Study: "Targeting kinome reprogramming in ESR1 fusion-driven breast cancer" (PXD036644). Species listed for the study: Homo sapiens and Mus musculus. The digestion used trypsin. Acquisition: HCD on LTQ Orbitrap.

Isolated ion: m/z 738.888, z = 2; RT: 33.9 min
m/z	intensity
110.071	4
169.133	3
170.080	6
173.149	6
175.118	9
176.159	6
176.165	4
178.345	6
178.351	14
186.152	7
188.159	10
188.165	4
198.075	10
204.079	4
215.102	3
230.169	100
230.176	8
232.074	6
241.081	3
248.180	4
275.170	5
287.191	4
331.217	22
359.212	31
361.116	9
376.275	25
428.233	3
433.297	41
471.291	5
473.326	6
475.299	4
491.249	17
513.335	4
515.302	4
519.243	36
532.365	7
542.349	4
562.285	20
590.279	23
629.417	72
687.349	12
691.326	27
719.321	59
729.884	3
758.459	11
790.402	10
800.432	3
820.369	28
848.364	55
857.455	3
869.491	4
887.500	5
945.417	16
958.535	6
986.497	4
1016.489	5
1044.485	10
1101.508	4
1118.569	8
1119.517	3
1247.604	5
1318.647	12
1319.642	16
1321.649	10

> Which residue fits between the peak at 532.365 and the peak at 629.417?
Gap: 97.052 | Match: proline (P) | Residue mass: 97.053

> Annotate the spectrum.
204.079: C[+57.0215]A-CO internal; 230.169: tag ion; 232.074: C[+57.0215]A internal; 331.217: a1; 359.212: b1; 361.116: C[+57.0215]AE internal; 376.275: y1; 433.297: y2; 491.249: a2; 519.243: b2; 532.365: y3; 562.285: a3; 590.279: b3; 629.417: y4; 691.326: a4; 719.321: b4; 729.884: parent-H2O++; 758.459: y5; 820.369: a5; 848.364: b5; 869.491: y6-H2O; 887.500: y6; 945.417: b6; 958.535: y7; 1016.489: a7; 1044.485: b7; 1101.508: b8; 1118.569: y8

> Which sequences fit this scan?
- [+229.1629]-EC[+57.0215]AEEPVGK[+229.1629] (almost certain, 99%)

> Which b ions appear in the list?
b1, b2, b3, b4, b5, b6, b7 and b8.

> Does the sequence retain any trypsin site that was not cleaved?
None.

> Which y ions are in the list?
y1, y2, y3, y4, y5, y6, y7 and y8.

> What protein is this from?
Golgi apparatus protein 1 (Glg1, Q61543, Mus musculus), residues 185 to 193.